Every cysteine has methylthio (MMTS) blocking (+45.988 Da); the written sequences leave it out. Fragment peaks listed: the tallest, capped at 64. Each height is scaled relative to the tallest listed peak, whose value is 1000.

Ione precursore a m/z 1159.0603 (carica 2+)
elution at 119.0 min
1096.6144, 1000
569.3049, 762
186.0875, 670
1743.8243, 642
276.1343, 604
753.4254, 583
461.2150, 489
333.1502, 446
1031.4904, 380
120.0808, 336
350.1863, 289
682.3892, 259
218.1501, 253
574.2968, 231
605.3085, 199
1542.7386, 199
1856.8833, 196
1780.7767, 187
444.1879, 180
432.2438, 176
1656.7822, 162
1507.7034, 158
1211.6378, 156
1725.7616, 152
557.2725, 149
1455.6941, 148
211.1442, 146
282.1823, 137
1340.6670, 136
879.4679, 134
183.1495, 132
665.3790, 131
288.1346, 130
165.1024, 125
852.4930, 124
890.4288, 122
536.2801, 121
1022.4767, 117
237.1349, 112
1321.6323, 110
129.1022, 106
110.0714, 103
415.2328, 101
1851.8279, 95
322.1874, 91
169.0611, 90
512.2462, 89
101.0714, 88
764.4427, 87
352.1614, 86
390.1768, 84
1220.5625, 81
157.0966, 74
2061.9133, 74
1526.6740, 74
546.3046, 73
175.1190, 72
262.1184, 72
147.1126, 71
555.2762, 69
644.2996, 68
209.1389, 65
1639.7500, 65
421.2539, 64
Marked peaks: y1 +K at 147.1126; y2 +A at 218.1501; y4 +VD at 432.2438; y5 +H at 569.3049; y6 +I at 682.3892; y7 +A at 753.4254; y8 +V at 852.4930; y10 +PF at 1096.6144; y11 +D at 1211.6378; y12 +E at 1340.6670; y13 +D at 1455.6941; y14 +S at 1542.7386; y15 +N at 1656.7822; y16 +S at 1743.8243; y17 +I at 1856.8833; b2 +AN at 186.0875; b3 +F at 333.1502; b4 +Q at 461.2150; b5 +I at 574.2968; y1-H2O at 129.1022; y15-NH3 at 1639.7500; b2-NH3 at 169.0611; b4-NH3 at 444.1879; b5-NH3 at 557.2725; b6-NH3 at 644.2996; a5 at 546.3046; int HV-CO at 209.1389; int HV at 237.1349; int NF at 262.1184; int FQ at 276.1343; int AIH at 322.1874; int HVD at 352.1614; int NFQ at 390.1768; int PFVA at 415.2328; int VAIH at 421.2539; int PFVAIH at 665.3790; Q immonium at 101.0714; H immonium at 110.0714; F immonium at 120.0808
Matches: {"ANFQISNSDEDPFVAIHVDAK": "almost certain, 99%"}
Mods: none
Chemical formula: C102H153N27O35
Calculated monoisotopic mass: 2316.1022 Da
Cleavages seen: 17 of 20
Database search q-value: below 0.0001

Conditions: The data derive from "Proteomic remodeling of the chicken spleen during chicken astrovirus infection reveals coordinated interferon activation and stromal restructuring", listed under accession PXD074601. The sample was prepared from Gallus gallus. Digestion: trypsin. Measurements were performed with Q Exactive as the instrument.